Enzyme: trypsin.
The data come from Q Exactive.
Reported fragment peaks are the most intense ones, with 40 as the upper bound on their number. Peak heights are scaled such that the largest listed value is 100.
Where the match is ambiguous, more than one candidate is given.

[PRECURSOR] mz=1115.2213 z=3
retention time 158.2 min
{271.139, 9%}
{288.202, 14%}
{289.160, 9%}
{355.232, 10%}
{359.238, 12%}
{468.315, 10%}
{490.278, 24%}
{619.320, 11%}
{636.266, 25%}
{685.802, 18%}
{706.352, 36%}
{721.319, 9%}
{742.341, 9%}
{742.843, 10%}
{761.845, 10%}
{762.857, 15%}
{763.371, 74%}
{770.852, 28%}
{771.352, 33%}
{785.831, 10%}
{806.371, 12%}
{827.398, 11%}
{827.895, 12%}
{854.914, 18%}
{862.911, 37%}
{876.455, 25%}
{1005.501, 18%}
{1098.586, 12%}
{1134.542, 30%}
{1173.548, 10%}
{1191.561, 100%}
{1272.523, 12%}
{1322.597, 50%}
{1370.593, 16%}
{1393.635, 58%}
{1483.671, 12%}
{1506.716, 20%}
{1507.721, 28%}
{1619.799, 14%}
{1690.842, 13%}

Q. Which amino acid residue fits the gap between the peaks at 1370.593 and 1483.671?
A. Gap: 113.078 | Match: leucine or isoleucine (L/I) | Residue mass: 113.084

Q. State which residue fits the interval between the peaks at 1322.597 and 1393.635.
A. The spacing comes out at 71.038. That corresponds to alanine (A), residue mass 71.037.

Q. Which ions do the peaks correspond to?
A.
| m/z | ion |
|---|---|
| 288.202 | y2 |
| 359.238 | y3 |
| 490.278 | y4 |
| 619.320 | y5 |
| 706.352 | y6 |
| 763.371 | y7 |
| 876.455 | y8 |
| 1005.501 | y9 |
| 1134.542 | y10 |
| 1191.561 | y11 |
| 1322.597 | y12 |
| 1393.635 | y13 |
| 1506.716 | y14 |
| 1619.799 | y15 |
| 1690.842 | y16 |
| 636.266 | b13^2+ |
| 1370.593 | b14 |
| 685.802 | b14^2+ |
| 1483.671 | b15 |
| 742.341 | b15^2+ |
| 770.852 | b16^2+ |
| 827.398 | b17^2+ |
| 862.911 | b18^2+ |
| 1173.548 | y11-18 |
| 761.845 | b16-18^2+ |
| 355.232 | internal LGIA |
| 742.843 | b15^2+ M+1 |
| 771.352 | b16^2+ M+1 |
| 827.895 | b17^2+ M+1 |
| 1507.721 | y14 M+1 |

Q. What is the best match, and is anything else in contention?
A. ETAADM(ox)GSHQGVAVLGIALIAMGEEIGSEMALR
Reliability: 0.99
Competing matches: -

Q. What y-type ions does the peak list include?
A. y2, y3, y4, y5, y6, y7, y8, y9, y10, y11, y12, y13, y14, y15 and y16.

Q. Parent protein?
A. 26S proteasome non-ATPase regulatory subunit 2 (PSMD2, A0A671XJV0), residues 639 to 671.

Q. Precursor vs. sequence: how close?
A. The theoretical value, m/z 1115.2159, yields a relative error of +4.9 ppm.